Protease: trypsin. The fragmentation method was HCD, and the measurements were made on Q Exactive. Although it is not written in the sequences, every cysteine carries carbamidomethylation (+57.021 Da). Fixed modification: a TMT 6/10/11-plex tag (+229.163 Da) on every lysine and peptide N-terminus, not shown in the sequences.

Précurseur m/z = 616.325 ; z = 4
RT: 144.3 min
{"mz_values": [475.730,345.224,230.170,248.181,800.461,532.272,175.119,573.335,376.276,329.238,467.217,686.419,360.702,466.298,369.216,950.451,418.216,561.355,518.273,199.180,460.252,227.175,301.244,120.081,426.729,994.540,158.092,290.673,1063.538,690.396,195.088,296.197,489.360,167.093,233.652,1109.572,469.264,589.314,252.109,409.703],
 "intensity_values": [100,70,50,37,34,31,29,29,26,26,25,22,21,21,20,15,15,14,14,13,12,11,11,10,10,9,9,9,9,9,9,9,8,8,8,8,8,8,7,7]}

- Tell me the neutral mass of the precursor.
  A neutral mass of 2461.271 Da follows from (m/z − 1.00728) × 4.

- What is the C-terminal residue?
  That is arginine (R).

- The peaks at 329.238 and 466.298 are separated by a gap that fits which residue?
  Observed difference: 137.060. Matching residue: histidine (H). Residue mass: 137.059.

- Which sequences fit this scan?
  VHNGM[Oxidation]DDLILDGHNILDGLR (very likely)

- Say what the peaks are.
  158.09  y1-NH3
175.12  y1
230.17  intact tag
233.65  b2++
290.67  b3++
301.24  a1
329.24  b1
345.22  y3
460.25  y4
466.30  b2
469.26  y8++
573.34  y5
686.42  y6
800.46  y7
950.45  b7-CH4SO
994.54  y9
1063.54  b8-CH4SO
1109.57  y10

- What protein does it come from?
  Golgi SNAP receptor complex member 2 (GOSR2, O14653), residues 133 to 152.

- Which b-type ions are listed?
  b1, b2 and b3.